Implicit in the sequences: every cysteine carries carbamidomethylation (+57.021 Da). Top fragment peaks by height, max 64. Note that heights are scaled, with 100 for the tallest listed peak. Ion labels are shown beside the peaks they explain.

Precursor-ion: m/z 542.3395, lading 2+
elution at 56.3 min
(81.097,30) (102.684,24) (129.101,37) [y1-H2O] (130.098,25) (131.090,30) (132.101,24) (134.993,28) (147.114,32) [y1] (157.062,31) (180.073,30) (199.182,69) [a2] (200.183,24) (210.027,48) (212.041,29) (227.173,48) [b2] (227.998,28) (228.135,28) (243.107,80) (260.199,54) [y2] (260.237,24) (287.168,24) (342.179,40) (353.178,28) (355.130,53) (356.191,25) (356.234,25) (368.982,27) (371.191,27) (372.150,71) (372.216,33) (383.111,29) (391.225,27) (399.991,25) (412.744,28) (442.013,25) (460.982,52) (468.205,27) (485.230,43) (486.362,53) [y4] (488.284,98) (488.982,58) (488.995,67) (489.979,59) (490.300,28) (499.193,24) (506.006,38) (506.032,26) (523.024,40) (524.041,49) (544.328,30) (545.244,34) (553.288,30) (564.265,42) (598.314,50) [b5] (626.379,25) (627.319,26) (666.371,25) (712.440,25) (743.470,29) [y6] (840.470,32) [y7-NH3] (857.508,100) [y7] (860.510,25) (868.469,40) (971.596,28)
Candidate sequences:
#1 ILNQELLLK: 99%
PTMs: none; Elemental formula: C50H90N12O14; Theoretical neutral mass: 1082.6699 Da; Bonds covered: 5 of 8; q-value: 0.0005; Observed mass: 1082.664 Da; Residues whose order the peaks leave open: Q4-E5

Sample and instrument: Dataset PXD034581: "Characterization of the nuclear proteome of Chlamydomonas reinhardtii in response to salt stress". The sample was obtained from Chlamydomonas reinhardtii. The study examines how the green alga Chlamydomonas reinhardtii adapts to moderate salt stress, which raises neutral lipid content without slowing growth. Exponential-phase cultures were given 0.1 M NaCl or plain TAP medium for 24 hours, and the nuclear proteome was compared in three biological replicates per condition. Conditions of this sample: strain: CC-503 cw92 mt+; material: cells; extract: nuclear proteins; medium: TAP medium; time: 24 h. The peptides result from digestion with trypsin. Instrument used: maXis.